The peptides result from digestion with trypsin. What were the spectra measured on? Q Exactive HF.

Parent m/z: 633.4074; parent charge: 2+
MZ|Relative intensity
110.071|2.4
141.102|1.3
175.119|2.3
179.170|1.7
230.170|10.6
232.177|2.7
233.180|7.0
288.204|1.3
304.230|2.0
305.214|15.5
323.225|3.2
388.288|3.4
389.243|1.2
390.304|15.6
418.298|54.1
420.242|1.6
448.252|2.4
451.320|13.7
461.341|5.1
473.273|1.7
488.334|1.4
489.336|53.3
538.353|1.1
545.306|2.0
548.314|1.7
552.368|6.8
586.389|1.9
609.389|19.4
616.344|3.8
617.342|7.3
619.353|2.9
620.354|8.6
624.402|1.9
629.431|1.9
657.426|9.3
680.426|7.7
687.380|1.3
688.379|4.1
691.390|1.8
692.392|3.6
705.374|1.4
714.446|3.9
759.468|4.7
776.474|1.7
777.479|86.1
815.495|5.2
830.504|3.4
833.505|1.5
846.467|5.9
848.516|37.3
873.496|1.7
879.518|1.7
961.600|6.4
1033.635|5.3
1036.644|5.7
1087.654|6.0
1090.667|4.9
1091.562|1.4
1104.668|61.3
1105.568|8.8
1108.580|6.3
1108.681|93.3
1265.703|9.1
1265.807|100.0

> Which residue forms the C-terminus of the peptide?
It is lysine (K).

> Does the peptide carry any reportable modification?
Yes; a TMTpro tag on the N-terminus and a TMTpro tag on K7.

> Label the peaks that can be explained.
* 451.320 = y1 +K[TMTpro]
* 552.368 = y2 +T
* 609.389 = y3 +G
* 680.426 = y4 +A
* 777.479 = y5 +P
* 389.243 = y5++
* 848.516 = y6 +A
* 418.298 = b1 +[TMTpro]-L
* 489.336 = b2 +A
* 586.389 = b3 +P
* 657.426 = b4 +A
* 714.446 = b5 +G
* 815.495 = b6 +T
* 759.468 = y5-H2O
* 830.504 = y6-H2O
* 390.304 = a1
* 461.341 = a2
* 629.431 = a4
* 624.402 = precursor-H2O++
* 1265.807 = precursor
* 305.214 = cleaved tag

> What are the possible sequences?
[TMTpro]-LAPAGTK[TMTpro] - very high

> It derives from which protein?
Voltage-dependent N-type calcium channel subunit alpha-1B (Cacna1b, Q02294), residues 1807 to 1813; it is shared, with other genes numbering 1.

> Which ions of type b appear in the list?
b1, b2, b3, b4, b5 and b6.

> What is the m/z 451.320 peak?
The annotation at m/z 451.320 is y1, which stands for the last residue (K), charge 1+.

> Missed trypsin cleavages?
No missed cleavages.